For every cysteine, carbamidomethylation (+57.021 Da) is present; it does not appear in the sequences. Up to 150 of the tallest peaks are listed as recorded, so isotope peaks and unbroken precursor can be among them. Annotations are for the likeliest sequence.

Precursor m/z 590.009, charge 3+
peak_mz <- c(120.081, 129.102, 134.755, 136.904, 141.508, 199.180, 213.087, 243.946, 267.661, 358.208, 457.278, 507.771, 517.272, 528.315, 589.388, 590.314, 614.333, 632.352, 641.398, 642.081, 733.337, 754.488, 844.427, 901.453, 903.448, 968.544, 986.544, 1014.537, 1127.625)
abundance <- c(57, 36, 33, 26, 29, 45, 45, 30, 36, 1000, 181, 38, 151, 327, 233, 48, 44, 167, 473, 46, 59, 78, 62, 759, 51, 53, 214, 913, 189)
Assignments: 120.081 imm F, 129.102 y1-H2O, 213.087 PD internal, 358.208 y4, 457.278 y5, 507.771 b9²⁺, 528.315 y6, 614.333 b5-H2O, 632.352 b5, 641.398 y7, 754.488 y8, 844.427 b7, 901.453 b8, 986.544 a9, 1014.537 b9, 1127.625 b10
Matches:
#1 RLQFSPDGLLLAVPGGK	99%
PTMs: none
Elemental formula: C81H134N22O22
Cleavages seen: 8 of 16
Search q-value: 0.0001
Protein match: Chromatin assembly factor 1 subunit B (LOC113497710, A0A7E5VXY1)
Location: 238-254
Taxon: Trichoplusia ni
Order not shown by the fragments: R1-S5, P6-D7, P14-K17

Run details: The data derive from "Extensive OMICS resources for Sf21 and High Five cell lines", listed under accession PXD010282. Species listed for the study: Spodoptera frugiperda and Trichoplusia ni. Sample details: strain: High Five; material: cells; extract: tryptic peptides, high pH reversed-phase prefractionated; method: MaxQuant Andromeda peak list, HCD FTMS. Proteolysis was carried out with trypsin. The software merged each recognised isotope cluster into one peak at charge 1.